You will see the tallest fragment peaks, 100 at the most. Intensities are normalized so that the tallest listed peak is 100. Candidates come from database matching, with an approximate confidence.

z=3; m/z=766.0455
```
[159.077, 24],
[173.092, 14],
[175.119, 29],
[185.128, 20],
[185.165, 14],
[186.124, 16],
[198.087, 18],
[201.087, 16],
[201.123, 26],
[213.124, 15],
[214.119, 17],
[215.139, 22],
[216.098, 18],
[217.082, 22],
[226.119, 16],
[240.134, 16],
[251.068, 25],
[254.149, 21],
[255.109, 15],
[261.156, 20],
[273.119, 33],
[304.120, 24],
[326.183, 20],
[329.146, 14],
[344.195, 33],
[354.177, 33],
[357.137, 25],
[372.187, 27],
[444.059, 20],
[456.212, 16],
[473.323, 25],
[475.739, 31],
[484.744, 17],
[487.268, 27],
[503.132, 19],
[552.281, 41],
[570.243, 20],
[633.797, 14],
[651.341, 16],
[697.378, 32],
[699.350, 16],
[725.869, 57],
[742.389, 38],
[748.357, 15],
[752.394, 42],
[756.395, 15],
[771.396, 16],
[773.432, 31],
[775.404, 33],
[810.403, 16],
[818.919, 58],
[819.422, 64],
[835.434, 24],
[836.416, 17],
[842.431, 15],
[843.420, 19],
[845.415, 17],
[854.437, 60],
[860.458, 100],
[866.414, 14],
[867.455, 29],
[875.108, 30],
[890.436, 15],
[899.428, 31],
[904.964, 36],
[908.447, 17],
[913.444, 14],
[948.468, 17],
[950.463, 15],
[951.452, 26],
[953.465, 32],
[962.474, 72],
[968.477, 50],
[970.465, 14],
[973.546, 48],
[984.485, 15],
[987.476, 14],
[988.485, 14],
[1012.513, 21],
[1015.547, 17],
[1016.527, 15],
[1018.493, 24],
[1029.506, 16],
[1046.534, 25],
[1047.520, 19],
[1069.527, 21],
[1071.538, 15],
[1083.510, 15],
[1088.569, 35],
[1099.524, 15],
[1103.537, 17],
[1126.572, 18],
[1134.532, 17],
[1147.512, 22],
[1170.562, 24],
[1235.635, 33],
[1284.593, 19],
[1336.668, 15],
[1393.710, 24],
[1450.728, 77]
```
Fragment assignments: 261.156 y2 +NK; 552.281 y4 +YQ; 651.341 y5 +V; 326.183 y5(2+); 752.394 y6 +T; 899.428 y7 +M(ox); 1012.513 y8 +L; 1126.572 y9 +N; 913.444 y16(2+); 968.477 b9; 484.744 b9(2+); 1099.524 b10 +M; 1170.562 b11 +A; 1284.593 b12 +N; 699.350 b13(2+) +L; 1018.493 b18(2+); 372.187 y3-NH3; 835.434 b8-H2O; 836.416 b8-NH3; 950.463 b9-H2O; 951.452 b9-NH3; 475.739 b9-H2O(2+); 633.797 b12-H2O(2+)
Call: QEGRPITADMANLM(ox)TVYQNK 90%
Modifications: oxidation on M14; Calculated mass: 2295.0988 Da; Bonds covered: 10 of 19; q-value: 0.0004; Neutral mass: 2295.115 Da; Order not fixed by the main ion series: Q1-R4, P5-D9, Y17-Q18, N19-K20
Likely interfering peptide: GTGGVDTASVGGTFDISNADRLGK, charge 3, m/z 765.71; its peaks: 159.077 b2; 216.098 b3; 273.119 b4; 473.323 y4; 773.432 y7; 860.458 y8; 973.546 y9; 1088.569 y10; 1235.635 y11; 1393.710 y13; 1450.728 y14

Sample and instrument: Sample species: Pocillopora acuta. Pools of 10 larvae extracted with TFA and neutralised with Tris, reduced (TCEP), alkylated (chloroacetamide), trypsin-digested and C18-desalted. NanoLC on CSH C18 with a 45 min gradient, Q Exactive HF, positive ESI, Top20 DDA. Recorded for this sample: material: whole larvae (pool of 10); time: planula larva. The protease used was trypsin. Mass spectrometer: Q Exactive HF. Fragmentation method: HCD.